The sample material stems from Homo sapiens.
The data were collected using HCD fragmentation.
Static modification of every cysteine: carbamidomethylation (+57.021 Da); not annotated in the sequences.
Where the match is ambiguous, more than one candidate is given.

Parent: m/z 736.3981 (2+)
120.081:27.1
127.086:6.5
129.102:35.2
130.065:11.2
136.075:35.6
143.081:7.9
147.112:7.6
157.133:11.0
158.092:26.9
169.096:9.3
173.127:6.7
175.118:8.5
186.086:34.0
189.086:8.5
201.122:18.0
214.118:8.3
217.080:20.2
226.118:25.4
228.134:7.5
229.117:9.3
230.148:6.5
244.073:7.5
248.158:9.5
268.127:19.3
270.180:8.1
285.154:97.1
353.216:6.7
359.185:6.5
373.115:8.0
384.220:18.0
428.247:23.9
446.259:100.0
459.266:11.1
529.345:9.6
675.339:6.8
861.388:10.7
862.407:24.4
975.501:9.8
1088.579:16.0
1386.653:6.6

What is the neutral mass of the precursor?
1470.782 Da, i.e. (m/z − 1.00728) × 2.

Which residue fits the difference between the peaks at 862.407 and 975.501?
It works out to 113.094, which fits leucine or isoleucine (L/I) (residue mass 113.084).

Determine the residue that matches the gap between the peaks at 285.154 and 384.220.
With a residue mass of 99.068, valine (V) matches the gap of 99.066.

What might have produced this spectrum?
NAVVLIDDSVPTTK
Probability correct: 99%

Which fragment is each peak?
129.10: y1-H2O; 147.11: y1; 158.09: a2; 186.09: b2; 201.12: internal-ID-CO; 229.12: internal-ID; 230.15: y2-H2O; 248.16: y2; 268.13: b3-NH3; 270.18: internal-AVV; 285.15: b3; 384.22: b4; 428.25: y4-H2O; 446.26: y4; 862.41: y8; 975.50: y9; 1088.58: y10